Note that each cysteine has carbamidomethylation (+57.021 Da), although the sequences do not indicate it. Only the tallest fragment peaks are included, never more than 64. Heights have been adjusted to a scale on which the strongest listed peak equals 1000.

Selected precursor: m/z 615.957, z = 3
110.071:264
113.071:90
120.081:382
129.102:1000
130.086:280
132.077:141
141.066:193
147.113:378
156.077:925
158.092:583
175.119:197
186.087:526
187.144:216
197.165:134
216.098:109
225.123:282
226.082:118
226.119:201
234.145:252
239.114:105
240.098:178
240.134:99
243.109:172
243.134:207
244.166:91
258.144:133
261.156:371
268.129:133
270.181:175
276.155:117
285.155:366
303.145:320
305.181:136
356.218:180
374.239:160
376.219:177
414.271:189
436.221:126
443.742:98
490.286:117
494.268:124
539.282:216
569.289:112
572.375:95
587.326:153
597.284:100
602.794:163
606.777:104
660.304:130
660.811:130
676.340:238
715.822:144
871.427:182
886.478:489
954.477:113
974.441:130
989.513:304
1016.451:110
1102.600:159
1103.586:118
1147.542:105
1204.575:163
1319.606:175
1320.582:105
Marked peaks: y1-H2O+ (129.102) | a2+ (158.092) | b2+ (186.087) | y8+ (886.478) | y1+ (147.113) | b3+ (285.155) | y1-NH3+ (130.086) | imm(H) (110.071) | y2+ (234.145) | y6+ (676.340) | y5+ (539.282) | y4+ (376.219) | y12+ (1319.606) | y11+ (1204.575) | y11++ (602.794) | y13-NH3++ (715.822) | y3+ (305.181) | b3-NH3+ (268.129) | y12++ isotope (660.811) | y12++ (660.304) | y9++ (494.268) | y8++ (443.742)
Putative peptide: NAVNQN(deam)GCTPLHYAASK
Reliability: firm
PTMs: deamidation on N6 | Bonds covered: 12 of 16 | Protein match: 26S proteasome non-ATPase regulatory subunit 10 (PSMD10, O75832) | Position in protein: 100-116 | Precursor neutral mass: 1844.849 Da

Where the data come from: In terms of species, the sample is from Homo sapiens. Conditions of this sample: clinical group: histologically normal; time: adult; material: B cells; extract: basic reversed-phase peptide fractionation; method: basic reversed-phase fractionation, LTQ Orbitrap Elite; fraction: 02. The technique used to fragment the peptides was HCD.